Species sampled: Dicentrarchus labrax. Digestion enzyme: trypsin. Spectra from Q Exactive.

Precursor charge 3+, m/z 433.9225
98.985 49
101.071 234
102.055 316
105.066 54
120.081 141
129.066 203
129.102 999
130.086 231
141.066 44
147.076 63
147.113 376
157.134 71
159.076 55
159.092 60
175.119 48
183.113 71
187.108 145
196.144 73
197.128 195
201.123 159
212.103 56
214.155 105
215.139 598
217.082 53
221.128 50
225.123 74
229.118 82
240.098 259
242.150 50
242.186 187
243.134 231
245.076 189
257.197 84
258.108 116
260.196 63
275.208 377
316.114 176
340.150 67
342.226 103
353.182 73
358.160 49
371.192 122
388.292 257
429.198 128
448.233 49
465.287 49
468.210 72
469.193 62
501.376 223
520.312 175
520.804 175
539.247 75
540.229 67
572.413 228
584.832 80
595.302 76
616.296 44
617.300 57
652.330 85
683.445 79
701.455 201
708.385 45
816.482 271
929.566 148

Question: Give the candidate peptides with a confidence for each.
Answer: LEQLDEALLKK
Conf.: firm

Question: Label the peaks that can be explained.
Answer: 147.113 y1+ +K, 275.208 y2+ +K, 388.292 y3+ +L, 501.376 y4+ +L, 572.413 y5+ +A, 701.455 y6+ +E, 816.482 y7+ +D, 929.566 y8+ +L, 465.287 y8++, 243.134 b2+ +LE, 371.192 b3+ +Q, 129.102 y1-H2O+, 130.086 y1-NH3+, 257.197 y2-H2O+, 683.445 y6-H2O+, 342.226 y6-H2O++, 520.312 y9-H2O++, 520.804 y9-NH3++, 584.832 y10-H2O++, 225.123 b2-H2O+, 353.182 b3-H2O+, 215.139 a2+, 201.123 int. LD-CO, 214.155 int. QL-CO, 217.082 int. DE-CO, 229.118 int. LD, 240.098 int. EQ-H2O, 242.150 int. QL, 242.186 int. LK, 245.076 int. DE, 258.108 int. EQ, 316.114 int. DEA, 340.150 int. LDE-H2O, 358.160 int. LDE, 429.198 int. LDEA, 101.071 Imm-Q, 102.055 Imm-E

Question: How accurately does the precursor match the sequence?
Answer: The deviation from the calculated m/z of 433.9221 is +0.8 ppm.

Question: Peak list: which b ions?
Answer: b2 and b3.